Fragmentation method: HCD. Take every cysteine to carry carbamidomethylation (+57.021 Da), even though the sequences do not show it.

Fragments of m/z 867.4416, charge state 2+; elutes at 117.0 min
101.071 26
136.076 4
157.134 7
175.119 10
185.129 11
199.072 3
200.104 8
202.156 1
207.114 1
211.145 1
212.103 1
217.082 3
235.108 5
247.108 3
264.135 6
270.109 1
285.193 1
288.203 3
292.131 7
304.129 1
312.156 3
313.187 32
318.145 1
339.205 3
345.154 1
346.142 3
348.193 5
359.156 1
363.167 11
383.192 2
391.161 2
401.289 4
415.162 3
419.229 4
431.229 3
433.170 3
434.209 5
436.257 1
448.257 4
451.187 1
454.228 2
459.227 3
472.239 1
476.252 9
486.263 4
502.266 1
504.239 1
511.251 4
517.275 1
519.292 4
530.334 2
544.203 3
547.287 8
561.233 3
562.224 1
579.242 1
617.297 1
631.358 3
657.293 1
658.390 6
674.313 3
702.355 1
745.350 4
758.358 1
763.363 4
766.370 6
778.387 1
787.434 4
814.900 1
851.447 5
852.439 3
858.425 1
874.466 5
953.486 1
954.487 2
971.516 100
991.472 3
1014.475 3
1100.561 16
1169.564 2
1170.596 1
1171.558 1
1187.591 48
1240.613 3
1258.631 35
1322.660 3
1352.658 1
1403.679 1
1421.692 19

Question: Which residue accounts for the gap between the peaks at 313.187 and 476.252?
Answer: The difference is 163.065, which corresponds to tyrosine (Y), residue mass 163.063.

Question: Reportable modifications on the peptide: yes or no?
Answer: None.

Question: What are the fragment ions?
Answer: 101.071 immonium Q; 136.076 immonium Y; 157.134 a2; 175.119 y1; 185.129 b2; 199.072 int(SE-H2O); 200.104 int(AQ); 207.114 int(YA-CO); 217.082 int(SE); 235.108 int(YA); 264.135 int(QY-CO); 285.193 a3; 288.203 y2; 292.131 int(QY); 313.187 b3; 363.167 int(AQY); 401.289 y3; 448.257 a4; 459.227 b4-NH3; 476.252 b4; 486.263 y8++; 519.292 a5; 530.334 y4; 547.287 b5; 617.297 b6-NH3; 658.390 y5; 745.350 b7-H2O; 763.363 b7; 766.370 y13-H2O++; 787.434 y6; 874.466 y7; 954.487 y8-NH3; 971.516 y8; 1100.561 y9; 1187.591 y10; 1240.613 y11-H2O; 1258.631 y11; 1403.679 y12-H2O; 1421.692 y12

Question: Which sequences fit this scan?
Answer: LAQYASEPSEQELLR (almost certain)

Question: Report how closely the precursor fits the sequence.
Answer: m/z (calc) = 867.4389; error = +3.2 ppm.

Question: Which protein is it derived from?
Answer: NADPH--cytochrome P450 reductase (POR, P16435), residues 389 to 403.

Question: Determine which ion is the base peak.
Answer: The peak at m/z 971.516 is y8: the last 8 residues (PSEQELLR), charge 1+.

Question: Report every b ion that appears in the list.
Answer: b2, b3, b4, b5 and b7.